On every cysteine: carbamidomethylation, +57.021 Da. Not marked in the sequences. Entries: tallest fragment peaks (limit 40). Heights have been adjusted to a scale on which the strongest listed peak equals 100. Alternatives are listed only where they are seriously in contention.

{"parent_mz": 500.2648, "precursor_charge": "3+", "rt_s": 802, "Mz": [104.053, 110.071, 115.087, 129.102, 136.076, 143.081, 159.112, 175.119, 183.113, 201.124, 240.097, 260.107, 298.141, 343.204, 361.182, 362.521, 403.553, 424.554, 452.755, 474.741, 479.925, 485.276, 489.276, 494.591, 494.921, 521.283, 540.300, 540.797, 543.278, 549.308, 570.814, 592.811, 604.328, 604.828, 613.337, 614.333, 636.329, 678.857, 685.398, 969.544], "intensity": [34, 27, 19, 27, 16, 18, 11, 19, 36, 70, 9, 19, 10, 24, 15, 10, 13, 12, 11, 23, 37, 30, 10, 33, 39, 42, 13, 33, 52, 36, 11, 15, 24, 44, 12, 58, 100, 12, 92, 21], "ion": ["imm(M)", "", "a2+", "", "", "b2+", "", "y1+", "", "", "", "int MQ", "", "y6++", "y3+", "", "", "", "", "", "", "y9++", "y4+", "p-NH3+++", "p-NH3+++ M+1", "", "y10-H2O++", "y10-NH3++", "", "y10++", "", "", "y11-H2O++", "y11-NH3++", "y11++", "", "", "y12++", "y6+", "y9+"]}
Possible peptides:
1) AAMQQGNIPVKGER, 99%
Modifications: none; Monoisotopic mass: 1497.7722 Da; Mass error: +0.2 ppm; Matched intensity: 48%; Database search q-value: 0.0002; Source protein: Flagellar secretion chaperone FliS (fliS, Q9KQ65); Protein positions: 42-55; Taxon: Vibrio cholerae; Precursor neutral mass: 1497.773 Da

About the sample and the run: In terms of species, the sample is from Vibrio cholerae O1 biovar El Tor str. N16961. Experimental condition: strain: N16961; material: membrane fraction; fraction: gel band 10. Digestion protease: trypsin. Acquired on Orbitrap Fusion Lumos.